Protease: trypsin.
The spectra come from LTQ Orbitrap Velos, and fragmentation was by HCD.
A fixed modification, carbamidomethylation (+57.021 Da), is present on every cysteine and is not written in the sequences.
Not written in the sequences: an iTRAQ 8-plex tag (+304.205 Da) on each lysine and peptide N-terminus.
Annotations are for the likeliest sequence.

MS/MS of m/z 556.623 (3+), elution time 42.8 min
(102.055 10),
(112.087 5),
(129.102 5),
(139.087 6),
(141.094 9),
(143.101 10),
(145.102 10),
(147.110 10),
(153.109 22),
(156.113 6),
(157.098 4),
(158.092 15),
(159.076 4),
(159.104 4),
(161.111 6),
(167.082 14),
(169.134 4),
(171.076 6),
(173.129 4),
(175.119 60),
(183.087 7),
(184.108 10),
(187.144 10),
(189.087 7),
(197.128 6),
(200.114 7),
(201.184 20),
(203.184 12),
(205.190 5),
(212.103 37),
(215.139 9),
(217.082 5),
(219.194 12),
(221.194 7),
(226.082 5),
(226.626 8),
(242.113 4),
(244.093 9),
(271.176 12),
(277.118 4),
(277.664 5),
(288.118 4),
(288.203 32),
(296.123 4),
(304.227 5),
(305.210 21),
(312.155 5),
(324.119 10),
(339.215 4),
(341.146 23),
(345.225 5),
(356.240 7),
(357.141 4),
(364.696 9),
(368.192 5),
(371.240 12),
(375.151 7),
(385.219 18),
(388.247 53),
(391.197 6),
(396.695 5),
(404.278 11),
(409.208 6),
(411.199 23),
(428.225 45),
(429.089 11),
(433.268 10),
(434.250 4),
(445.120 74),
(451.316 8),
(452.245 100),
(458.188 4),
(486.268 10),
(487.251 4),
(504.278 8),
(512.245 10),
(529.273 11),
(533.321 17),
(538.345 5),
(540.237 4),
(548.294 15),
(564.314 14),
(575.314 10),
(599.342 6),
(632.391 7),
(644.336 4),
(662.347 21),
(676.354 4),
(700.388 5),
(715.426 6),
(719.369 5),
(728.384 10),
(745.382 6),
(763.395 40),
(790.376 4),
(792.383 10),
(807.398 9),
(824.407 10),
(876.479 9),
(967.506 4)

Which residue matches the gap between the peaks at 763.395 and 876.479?
The residue mass of leucine or isoleucine (L/I) is 113.084, which matches the gap of 113.084.

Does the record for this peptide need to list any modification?
Yes. To be listed: oxidation on M1.

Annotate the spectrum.
175.119: y1 +R; 288.203: y2 +I; 504.278: y4 +DT; 575.314: y5 +A; 662.347: y6 +S; 763.395: y7 +T; 876.479: y8 +I; 452.245: b1 +M[Oxidation]; 792.383: b4 +PNE; 158.092: y1-17; 271.176: y2-17; 371.240: y3-18; 486.268: y4-18; 487.251: y4-17; 644.336: y6-18; 745.382: y7-18; 599.342: b3-64; 728.384: b4-64; 288.118: internal ADT; 341.146: internal PNE; 375.151: internal TSAD; 102.055: immonium E; 112.087: immonium R-17; 305.210: whole tag

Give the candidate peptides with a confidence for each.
{"M[Oxidation]PNEITSADTIR": 0.99}

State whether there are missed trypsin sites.
Count: 0.

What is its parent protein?
Enhancer trap locus 4 (Etl4, A0A8I6GEH8, Rattus norvegicus), residues 252 to 263 (shared; other genes: 1).

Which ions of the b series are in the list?
b1 and b4.

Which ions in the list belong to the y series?
y1, y2, y4, y5, y6, y7 and y8.